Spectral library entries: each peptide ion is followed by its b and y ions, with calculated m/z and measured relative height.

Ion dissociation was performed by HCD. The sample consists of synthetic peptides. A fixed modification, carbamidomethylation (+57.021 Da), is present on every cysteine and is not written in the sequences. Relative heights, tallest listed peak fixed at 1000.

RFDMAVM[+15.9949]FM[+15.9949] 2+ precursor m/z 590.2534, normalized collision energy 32
(1014.45,220) = b8, (867.39,750) = b7,
(720.35,890) = b6, (621.28,470) = b5,
(550.24,130) = b4, (460.16,160) = y3,
(434.20,90) = b7²⁺, (419.20,190) = b3,
(360.68,30) = b6²⁺, (313.12,710) = y2,
(311.14,20) = b5²⁺, (166.05,1000) = y1

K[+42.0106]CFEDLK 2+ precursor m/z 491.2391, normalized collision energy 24
(835.37,90) = b6, (811.37,570) = y6,
(722.28,540) = b5, (651.33,1000) = y5,
(607.25,130) = b4, (504.27,180) = y4,
(478.21,140) = b3, (375.22,210) = y3,
(331.14,540) = b2, (260.20,580) = y2,
(147.11,430) = y1

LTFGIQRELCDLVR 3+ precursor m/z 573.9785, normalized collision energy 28
(803.92,350) = y13²⁺, (753.40,1000) = y12²⁺,
(679.86,420) = y11²⁺, (662.33,30) = y5,
(651.35,70) = y10²⁺, (594.81,110) = y9²⁺,
(530.78,30) = y8²⁺, (502.30,20) = y4,
(419.23,10) = b4, (387.27,30) = y3,
(215.14,140) = b2, (175.12,20) = y1

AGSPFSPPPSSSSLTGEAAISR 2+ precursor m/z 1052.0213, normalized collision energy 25
(1643.82,20) = y17, (1556.79,280) = y16,
(1459.74,100) = y15, (1362.69,30) = y14,
(1178.60,20) = y12, (1091.57,20) = y11,
(1004.54,10) = y10, (987.99,60) = y20²⁺,
(944.48,220) = y19²⁺, (822.42,110) = y17²⁺,
(804.42,20) = y8, (778.90,1000) = y16²⁺,
(741.36,10) = b8, (730.37,30) = y15²⁺,
(703.37,20) = y7, (644.30,40) = b7,
(547.25,140) = b6, (517.31,20) = y5,
(460.22,20) = b5, (262.15,20) = y2

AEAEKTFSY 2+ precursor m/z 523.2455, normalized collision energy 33
(974.45,20) = y8, (864.41,20) = b8,
(845.40,290) = y7, (777.38,20) = b7,
(774.37,80) = y6, (645.32,150) = y5,
(630.31,40) = b6, (529.26,20) = b5,
(517.23,20) = y4, (401.17,40) = b4,
(272.12,110) = b3, (269.11,360) = y2,
(201.09,1000) = b2, (182.08,550) = y1

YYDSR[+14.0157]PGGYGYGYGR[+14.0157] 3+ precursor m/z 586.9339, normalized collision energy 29
(1130.49,20) = b10, (1060.48,40) = y10,
(910.41,20) = b8, (798.37,520) = y14²⁺,
(716.83,1000) = y13²⁺, (686.33,60) = y6,
(659.32,430) = y12²⁺, (629.30,30) = y5,
(615.80,20) = y11²⁺, (537.24,10) = b9²⁺,
(530.75,30) = y10²⁺, (466.24,90) = y4,
(409.22,20) = y3, (327.13,30) = b2,
(189.13,10) = y1

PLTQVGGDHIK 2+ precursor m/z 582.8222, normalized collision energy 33
(1067.58,180) = y10, (954.50,1000) = y9,
(905.45,150) = b9, (853.45,220) = y8,
(768.39,180) = b8, (725.39,530) = y7,
(626.33,710) = y6, (569.30,70) = y5,
(539.32,100) = b5, (534.30,80) = y10²⁺,
(512.28,40) = y4, (509.77,60) = b10²⁺,
(477.75,80) = y9²⁺, (453.23,260) = b9²⁺,
(440.25,210) = b4, (397.26,210) = y3,
(312.19,250) = b3, (260.20,140) = y2,
(211.14,660) = b2, (147.11,310) = y1

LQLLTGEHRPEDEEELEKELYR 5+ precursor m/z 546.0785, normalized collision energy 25
(945.47,21) = b16²⁺, (888.92,21) = b15²⁺,
(839.89,42) = y13²⁺, (837.45,21) = y6,
(791.37,188) = y12²⁺, (753.69,1000) = y18³⁺,
(720.01,292) = y17³⁺, (708.40,42) = y5,
(701.00,42) = y16³⁺, (669.33,42) = y10²⁺,
(657.99,188) = y15³⁺, (612.30,21) = y14³⁺,
(580.31,83) = y4, (540.29,42) = y8²⁺,
(475.77,62) = y7²⁺, (451.27,42) = y3,
(355.23,62) = b3, (354.71,42) = y5²⁺,
(242.15,542) = b2

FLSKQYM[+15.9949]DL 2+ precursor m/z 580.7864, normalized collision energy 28
(1029.47,120) = b8, (1013.50,130) = y8,
(914.44,100) = b7, (900.41,1000) = y7,
(813.38,80) = y6, (767.41,90) = b6,
(685.29,30) = y5, (604.35,50) = b5,
(557.23,50) = y4, (515.24,70) = b8²⁺,
(507.25,70) = y8²⁺, (457.73,20) = b7²⁺,
(394.16,60) = y3, (348.19,20) = b3,
(261.16,280) = b2, (247.13,190) = y2,
(132.10,60) = y1